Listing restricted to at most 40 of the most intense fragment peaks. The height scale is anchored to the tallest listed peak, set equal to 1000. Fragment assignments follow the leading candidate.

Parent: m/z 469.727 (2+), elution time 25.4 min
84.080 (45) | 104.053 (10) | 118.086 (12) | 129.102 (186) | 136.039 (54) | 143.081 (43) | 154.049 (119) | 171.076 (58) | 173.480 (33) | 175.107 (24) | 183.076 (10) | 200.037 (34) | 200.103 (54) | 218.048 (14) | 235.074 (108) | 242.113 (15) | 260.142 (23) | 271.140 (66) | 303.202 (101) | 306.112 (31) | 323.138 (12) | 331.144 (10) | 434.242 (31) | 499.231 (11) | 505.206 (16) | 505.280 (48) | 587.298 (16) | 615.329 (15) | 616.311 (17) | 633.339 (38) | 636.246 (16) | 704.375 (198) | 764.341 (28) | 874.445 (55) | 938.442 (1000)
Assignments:
y1+ +V	118.09
y2+ +G	175.11
y3+ +K	303.20
y4+ +M	434.24
y5+ +A	505.28
y6+ +Q	633.34
y7+ +A	704.38
b2+ +SM[Oxidation]	235.07
b3+ +A	306.11
b5+ +QA	505.21
b6+ +M	636.25
b7+ +K	764.34
y6-NH3+	616.31
b2-CH4SO+	171.08
b3-CH4SO+	242.11
p+	938.44
int(AQA)	271.14
int(QAM)	331.14
imm. K-NH3	84.08
imm. M	104.05
Proposed peptide: SM[Oxidation]AQAMKGV (almost certain)
Modified residues: oxidation on M2 | Chemical formula: C37H67N11O13S2 | Calculated monoisotopic mass: 937.4361 Da | Explained intensity: 73% | Protein match: Charged multivesicular body protein 2a (CHMP2A, O43633) | Protein's organism: Homo sapiens | Stretches of unproven order: S1-M2

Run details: The sample comes from Homo sapiens. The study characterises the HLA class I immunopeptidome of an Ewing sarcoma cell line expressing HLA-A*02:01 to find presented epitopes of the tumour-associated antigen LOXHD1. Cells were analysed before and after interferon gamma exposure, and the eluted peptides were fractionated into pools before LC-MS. Take into account that no protease digestion was applied to these peptides. Acquisition was done on Orbitrap Fusion.